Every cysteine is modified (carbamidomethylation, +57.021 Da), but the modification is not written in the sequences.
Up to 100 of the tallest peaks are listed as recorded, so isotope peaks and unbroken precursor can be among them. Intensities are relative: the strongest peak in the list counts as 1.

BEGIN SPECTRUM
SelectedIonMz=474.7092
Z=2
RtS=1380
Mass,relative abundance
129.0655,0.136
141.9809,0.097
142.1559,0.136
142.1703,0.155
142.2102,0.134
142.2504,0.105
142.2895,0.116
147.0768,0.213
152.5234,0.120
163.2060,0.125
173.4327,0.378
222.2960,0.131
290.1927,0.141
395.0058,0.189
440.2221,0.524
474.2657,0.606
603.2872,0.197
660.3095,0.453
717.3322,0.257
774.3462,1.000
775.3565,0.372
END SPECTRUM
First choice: SSGGGYSGDR[Label:13C(6)] (0.99)
Modified residues: a heavy SILAC label on R10; Elemental formula: C30[13C]6H55N13O17; Theoretical neutral mass: 947.4040 Da; Explained intensity: 54%; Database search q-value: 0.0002; Protein's organism: Homo sapiens; Residues whose order the peaks leave open: S7-R10
Fragment ions: 440.2221 [y4], 603.2872 [y5], 660.3095 [y6], 717.3322 [y7], 774.3462 [y8], 147.0768 [a2], 775.3565 [y8 iso1]

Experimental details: Sample from Homo sapiens. Sample conditions: strain: HEK293T; material: cells; extract: FLAG pull-down of PP7-tagged RNA. Digest: trypsin. Mass spectrometer: Orbitrap Fusion. Fragmentation method: HCD.